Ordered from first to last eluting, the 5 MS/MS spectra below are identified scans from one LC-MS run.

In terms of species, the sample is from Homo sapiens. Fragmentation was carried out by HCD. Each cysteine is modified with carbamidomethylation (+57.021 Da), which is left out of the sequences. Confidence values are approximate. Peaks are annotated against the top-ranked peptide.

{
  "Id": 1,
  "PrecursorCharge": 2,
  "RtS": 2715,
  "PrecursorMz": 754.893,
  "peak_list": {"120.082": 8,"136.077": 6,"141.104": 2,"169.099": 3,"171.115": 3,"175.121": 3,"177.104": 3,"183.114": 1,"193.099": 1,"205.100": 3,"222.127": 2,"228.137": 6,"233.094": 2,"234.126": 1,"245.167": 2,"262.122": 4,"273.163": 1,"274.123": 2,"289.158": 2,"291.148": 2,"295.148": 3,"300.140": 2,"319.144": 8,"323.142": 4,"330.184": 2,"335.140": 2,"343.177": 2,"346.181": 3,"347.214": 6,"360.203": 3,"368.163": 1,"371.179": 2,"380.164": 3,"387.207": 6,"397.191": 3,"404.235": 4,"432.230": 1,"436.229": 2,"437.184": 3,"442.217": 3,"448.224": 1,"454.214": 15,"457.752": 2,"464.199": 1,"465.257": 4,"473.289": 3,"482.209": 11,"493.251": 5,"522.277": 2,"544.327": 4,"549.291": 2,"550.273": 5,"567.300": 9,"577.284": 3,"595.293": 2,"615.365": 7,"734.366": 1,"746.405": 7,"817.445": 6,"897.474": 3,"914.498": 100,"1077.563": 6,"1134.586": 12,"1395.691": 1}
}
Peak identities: 175.121 y1, 360.203 y3, 473.289 y4, 544.327 y5, 615.365 y6, 746.405 y7, 817.445 y8, 914.498 y9, 457.752 y9(2+), 1077.563 y10, 1134.586 y11, 1395.691 y14, 171.115 b2, 228.137 b3, 432.230 b5, 595.293 b6, 343.177 y3-NH3, 897.474 y9-NH3, 577.284 b6-H2O, 404.235 a5, 567.300 a6, 141.104 internal-PA-CO, 169.099 internal-PA, 177.104 internal-GF-CO, 205.100 internal-GF, 262.122 internal-GGF, 274.123 internal-AMA, 300.140 internal-PAM, 319.144 internal-GGFG, 368.163 internal-FGY, 371.179 internal-PAMA, 442.217 internal-PAMAA, 120.082 imm(F), 136.077 imm(Y)
First choice: IGGFGYPAMAAINAR
ID confidence: 99%
Formula: C68H105N19O18S; Bonds covered: 13 of 14; Taxon: Homo sapiens; Measured neutral mass: 1507.771 Da; Residues whose order the peaks leave open: N13-A14

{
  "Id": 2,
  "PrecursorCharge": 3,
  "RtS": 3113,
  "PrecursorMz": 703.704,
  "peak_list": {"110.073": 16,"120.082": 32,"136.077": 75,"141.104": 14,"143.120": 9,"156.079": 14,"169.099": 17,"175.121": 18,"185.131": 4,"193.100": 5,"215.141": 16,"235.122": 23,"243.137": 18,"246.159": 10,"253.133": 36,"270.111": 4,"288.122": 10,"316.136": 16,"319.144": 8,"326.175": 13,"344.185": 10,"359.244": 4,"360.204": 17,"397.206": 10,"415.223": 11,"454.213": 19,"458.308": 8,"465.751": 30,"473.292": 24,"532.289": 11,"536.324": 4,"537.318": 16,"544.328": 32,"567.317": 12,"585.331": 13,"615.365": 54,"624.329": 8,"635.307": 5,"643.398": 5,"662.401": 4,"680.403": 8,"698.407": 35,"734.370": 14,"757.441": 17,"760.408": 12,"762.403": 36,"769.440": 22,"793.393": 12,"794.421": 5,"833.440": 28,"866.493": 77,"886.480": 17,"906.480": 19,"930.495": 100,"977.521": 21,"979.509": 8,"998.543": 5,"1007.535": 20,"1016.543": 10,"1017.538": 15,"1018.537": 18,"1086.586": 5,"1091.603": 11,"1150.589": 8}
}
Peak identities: 175.121 y1, 246.159 y2, 360.204 y3, 473.292 y4, 544.328 y5, 615.365 y6, 762.403 y7, 833.440 y8, 930.495 y9, 465.751 y9(2+), 1150.589 y11, 243.137 b2, 344.185 b3, 415.223 b4, 585.331 b6, 698.407 y7-CH4SO, 769.440 y8-CH4SO, 866.493 y9-CH4SO, 1086.586 y11-CH4SO, 326.175 b3-H2O, 567.317 b6-H2O, 680.403 b7-H2O, 998.543 b11-H2O, 215.141 a2, 141.104 internal-PA-CO, 169.099 internal-PA, 185.131 internal-AL, 316.136 internal-PAM[Oxidation], 319.144 internal-GGFG, 120.082 imm(F), 136.077 imm(Y)
First choice: LETALGIGGFGYPAM[Oxidation]AAINAR
ID confidence: 99%
Formula: C94H149N25O28S; Bonds covered: 14 of 20; Taxon: Homo sapiens; Measured neutral mass: 2108.090 Da; Residues whose order the peaks leave open: L1-E2, L5-G6, I7-F10, G11-Y12

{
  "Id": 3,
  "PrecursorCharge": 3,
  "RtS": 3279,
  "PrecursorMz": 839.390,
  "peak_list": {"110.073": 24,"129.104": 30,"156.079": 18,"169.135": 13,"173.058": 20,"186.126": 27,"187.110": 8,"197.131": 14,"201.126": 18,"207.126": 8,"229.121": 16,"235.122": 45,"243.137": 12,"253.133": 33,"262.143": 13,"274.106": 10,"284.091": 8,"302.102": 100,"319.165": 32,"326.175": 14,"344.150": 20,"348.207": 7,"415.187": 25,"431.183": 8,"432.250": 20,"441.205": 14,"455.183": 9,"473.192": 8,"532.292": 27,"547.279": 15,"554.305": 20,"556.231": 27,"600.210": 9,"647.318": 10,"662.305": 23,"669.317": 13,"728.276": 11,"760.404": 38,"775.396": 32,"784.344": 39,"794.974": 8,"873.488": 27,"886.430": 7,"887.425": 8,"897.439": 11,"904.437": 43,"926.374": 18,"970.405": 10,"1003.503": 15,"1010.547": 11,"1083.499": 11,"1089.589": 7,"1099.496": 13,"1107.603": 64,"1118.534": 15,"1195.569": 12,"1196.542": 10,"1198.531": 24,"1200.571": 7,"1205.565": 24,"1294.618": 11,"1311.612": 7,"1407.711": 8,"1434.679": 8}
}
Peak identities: 262.143 y2, 319.165 y3, 432.250 y4, 547.279 y5, 662.305 y6, 775.396 y7, 904.437 y8, 1003.503 y9, 1118.534 y10, 1205.565 y11, 173.058 b2, 302.102 b3, 415.187 b4, 970.405 b9, 1083.499 b10, 1198.531 b11, 1311.612 b12, 886.430 y8-H2O, 284.091 b3-H2O, 274.106 a3, 326.175 internal-PVE, 344.150 internal-VED, 431.183 internal-DLSD, 441.205 internal-PVED, 473.192 internal-EDDI, 556.231 internal-PVEDD, 669.317 internal-PVEDDI
First choice: DGELPVEDDIDLSDVELDDLGKD
ID confidence: 99%
Formula: C105H166N24O47; Bonds covered: 16 of 22; Taxon: Homo sapiens; Measured neutral mass: 2515.148 Da; Residues whose order the peaks leave open: D1-G2, P5-D9, K22-D23

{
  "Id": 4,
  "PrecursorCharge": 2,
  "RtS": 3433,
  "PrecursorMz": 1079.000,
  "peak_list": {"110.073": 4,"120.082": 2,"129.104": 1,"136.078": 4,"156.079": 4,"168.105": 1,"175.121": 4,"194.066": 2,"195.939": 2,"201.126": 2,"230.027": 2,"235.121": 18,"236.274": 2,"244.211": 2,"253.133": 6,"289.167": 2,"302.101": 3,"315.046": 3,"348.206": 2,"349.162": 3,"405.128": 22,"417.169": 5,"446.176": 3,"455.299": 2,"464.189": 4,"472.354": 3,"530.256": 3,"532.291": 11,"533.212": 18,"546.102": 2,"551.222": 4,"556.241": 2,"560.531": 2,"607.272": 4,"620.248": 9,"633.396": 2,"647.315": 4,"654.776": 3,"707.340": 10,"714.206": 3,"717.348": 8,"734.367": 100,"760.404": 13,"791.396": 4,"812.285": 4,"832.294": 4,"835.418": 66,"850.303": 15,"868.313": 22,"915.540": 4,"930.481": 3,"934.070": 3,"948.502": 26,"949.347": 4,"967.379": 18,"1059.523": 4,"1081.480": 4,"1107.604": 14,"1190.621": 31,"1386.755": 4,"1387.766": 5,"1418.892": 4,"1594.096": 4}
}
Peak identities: 175.121 y1, 289.167 y2, 734.367 y6, 835.418 y7, 948.502 y8, 1190.621 y10, 717.348 y6-NH3, 930.481 y8-H2O, 405.128 internal-SSDD, 417.169 internal-SDDV, 120.082 imm(F), 136.078 imm(Y)
First choice: [Carbamyl]-GLYSSSDDVIELTPSNFNR
ID confidence: 90%
Formula: C92H141N25O35; Bonds covered: 6 of 18; Taxon: Homo sapiens; Measured neutral mass: 2155.985 Da; Residues whose order the peaks leave open: G1-V9, I10-E11, P14-F17

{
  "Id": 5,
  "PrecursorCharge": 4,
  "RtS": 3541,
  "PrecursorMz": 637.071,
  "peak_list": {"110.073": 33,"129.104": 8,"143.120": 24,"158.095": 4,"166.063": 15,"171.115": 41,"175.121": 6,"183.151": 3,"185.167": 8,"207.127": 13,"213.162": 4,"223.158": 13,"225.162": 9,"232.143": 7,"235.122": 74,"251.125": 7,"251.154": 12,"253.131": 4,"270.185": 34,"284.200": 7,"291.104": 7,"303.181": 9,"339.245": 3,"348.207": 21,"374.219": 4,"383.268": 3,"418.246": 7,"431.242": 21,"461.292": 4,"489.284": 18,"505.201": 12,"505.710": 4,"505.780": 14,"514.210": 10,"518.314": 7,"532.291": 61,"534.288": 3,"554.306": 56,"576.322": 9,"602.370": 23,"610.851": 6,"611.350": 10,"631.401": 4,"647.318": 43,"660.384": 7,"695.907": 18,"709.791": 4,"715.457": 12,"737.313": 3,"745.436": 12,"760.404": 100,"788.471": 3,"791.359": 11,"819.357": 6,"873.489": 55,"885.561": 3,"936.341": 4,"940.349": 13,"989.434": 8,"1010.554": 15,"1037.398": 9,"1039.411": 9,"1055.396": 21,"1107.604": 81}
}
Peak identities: 175.121 y1, 232.143 y2, 303.181 y3, 374.219 y4, 431.242 y5, 532.291 y6, 647.318 y7, 760.404 y8, 873.489 y9, 1010.554 y10, 505.780 y10(2+), 1107.604 y11, 554.306 y11(2+), 610.851 y12(2+), 660.384 y13(2+), 695.907 y14(2+), 745.436 y15(2+), 158.095 y1-NH3, 940.349 b7-NH3, 1039.411 b8-NH3, 143.120 internal-VA-CO, 171.115 internal-VA, 185.167 internal-VL-CO, 207.127 internal-PH-CO, 213.162 internal-VL, 223.158 internal-HI-CO, 235.122 internal-PH, 251.154 internal-HI, 270.185 internal-VVA, 284.200 internal-AVL, 348.207 internal-LPH, 383.268 internal-VAVL, 461.292 internal-LPHI, 576.322 internal-PHILD, 110.073 imm(H)
First choice: CEEHQLCVVAVLPHILDTGAAGR
ID confidence: 90%
Formula: C108H177N33O34S2; Bonds covered: 15 of 22; Taxon: Homo sapiens; Measured neutral mass: 2544.255 Da; Residues whose order the peaks leave open: C1-V8